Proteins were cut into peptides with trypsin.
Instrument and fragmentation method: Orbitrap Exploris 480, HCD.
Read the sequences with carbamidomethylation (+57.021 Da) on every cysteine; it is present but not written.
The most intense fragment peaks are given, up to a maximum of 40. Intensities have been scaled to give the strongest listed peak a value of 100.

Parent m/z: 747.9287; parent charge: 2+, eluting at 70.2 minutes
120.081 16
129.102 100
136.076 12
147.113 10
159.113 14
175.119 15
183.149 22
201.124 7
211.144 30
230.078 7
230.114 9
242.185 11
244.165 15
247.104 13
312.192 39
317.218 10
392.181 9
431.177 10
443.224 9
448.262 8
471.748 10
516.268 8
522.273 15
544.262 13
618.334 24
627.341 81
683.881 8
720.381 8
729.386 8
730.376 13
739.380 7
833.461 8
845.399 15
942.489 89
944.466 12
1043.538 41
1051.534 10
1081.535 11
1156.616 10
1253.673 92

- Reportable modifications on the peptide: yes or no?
  Nope.

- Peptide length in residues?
  Residue count: 13.

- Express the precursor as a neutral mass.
  1493.843 Da, calculated as (m/z − 1.00728) × 2.

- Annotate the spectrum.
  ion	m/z
y1+	175.119
y8+	942.489
y8++	471.748
y9+	1043.538
y9++	522.273
y10+	1156.616
y11+	1253.673
y11++	627.341
y12++	683.881
b2+	242.185
y11-H2O++	618.334
int IP-CO	183.149
int IP	211.144
int PLT	312.192

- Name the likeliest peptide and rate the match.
    KIPLTPEEVEALR - 99%

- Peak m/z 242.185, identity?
  The peak at m/z 242.185 is b2+: the first 2 residues (KI), charge 1+.

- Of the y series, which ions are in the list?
  y1, y8, y9, y10, y11 and y12.

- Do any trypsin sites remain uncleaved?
  Missed after K1; count 1.